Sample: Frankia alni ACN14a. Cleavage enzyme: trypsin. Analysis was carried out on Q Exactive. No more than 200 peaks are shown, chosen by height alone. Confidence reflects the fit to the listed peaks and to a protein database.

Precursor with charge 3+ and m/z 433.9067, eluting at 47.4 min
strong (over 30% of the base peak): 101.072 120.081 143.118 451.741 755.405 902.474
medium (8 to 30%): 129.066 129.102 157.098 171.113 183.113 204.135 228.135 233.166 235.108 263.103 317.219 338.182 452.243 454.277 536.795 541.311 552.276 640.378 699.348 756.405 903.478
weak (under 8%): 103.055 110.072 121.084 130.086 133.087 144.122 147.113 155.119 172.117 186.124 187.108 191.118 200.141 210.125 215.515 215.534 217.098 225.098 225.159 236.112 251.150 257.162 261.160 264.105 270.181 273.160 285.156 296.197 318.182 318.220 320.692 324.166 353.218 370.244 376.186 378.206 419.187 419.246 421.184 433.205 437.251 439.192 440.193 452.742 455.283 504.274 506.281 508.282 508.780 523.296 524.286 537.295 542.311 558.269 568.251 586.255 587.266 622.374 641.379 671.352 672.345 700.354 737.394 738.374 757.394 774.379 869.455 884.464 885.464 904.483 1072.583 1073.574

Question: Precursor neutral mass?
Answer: Neutral mass = 3 × (m/z − 1.00728) = 1298.698 Da.

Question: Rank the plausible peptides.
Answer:
1. GAVGIFDVSHLGK [high]

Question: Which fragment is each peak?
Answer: 143.118 [int(AV-CO)], 120.081 [immonium F], 902.474 [y(8)], 755.405 [y(7)], 101.072 [a(2)], 451.741 [y(8)++], 541.311 [y(5)], 640.378 [y(6)], 129.066 [b(2)], 171.113 [int(AV)], 903.478 [y(8) isotope], 756.405 [y(7) isotope], 204.135 [y(2)], 452.243 [y(8)++ isotope], 263.103 [int(FD)], 317.219 [y(3)], 454.277 [y(4)], 233.166 [int(IF-CO)], 235.108 [int(FD-CO)], 338.182 [int(SHL)], 157.098 [int(VG)], 536.795 [y(10)++], 129.102 [y(1)-H2O], 228.135 [b(3)], 641.379 [y(6) isotope], 439.192 [int(DVSH)], 542.311 [y(5) isotope], 285.156 [b(4)], 110.072 [immonium H], 324.166 [int(VSH)], 251.150 [int(HL)], 144.122 [int(AV-CO) isotope], 225.098 [int(SH)], 147.113 [y(1)], 320.692 [y(6)++], 884.464 [y(8)-H2O], 121.084 [immonium F isotope], 904.483 [y(8) 2nd isotope], 738.374 [y(7)-NH3], 378.206 [y(7)++], 187.108 [y(2)-NH3], 270.181 [int(VGI)], 452.742 [y(8)++ 2nd isotope], 537.295 [y(10)++ isotope], 437.251 [y(4)-NH3], 1072.583 [y(10)], 455.283 [y(4) isotope], 508.282 [y(9)++], 433.205 [int(GIFD)], 524.286 [y(5)-NH3], 130.086 [y(1)-NH3], 376.186 [int(IFD)], 737.394 [y(7)-H2O], 186.124 [y(2)-H2O], 523.296 [y(5)-H2O], 264.105 [int(FD) isotope], 261.160 [int(IF)], 318.220 [y(3) isotope], 257.162 [a(4)], 172.117 [int(AV) isotope], 440.193 [int(DVSH) isotope], 508.780 [y(9)++ isotope], 236.112 [int(FD-CO) isotope], 318.182 [int(GIF)], 885.464 [y(8)-H2O isotope], 200.141 [a(3)], 210.125 [b(3)-H2O]

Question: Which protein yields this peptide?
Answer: Aminomethyltransferase (gcvT, Q0RFF6), residues 46 to 58.

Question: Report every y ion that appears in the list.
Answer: y1, y2, y3, y4, y5, y6, y7, y8, y9 and y10.

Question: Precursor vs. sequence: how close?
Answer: Computed m/z 433.9067, giving 0.0 ppm error.

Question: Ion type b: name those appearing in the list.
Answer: b2, b3 and b4.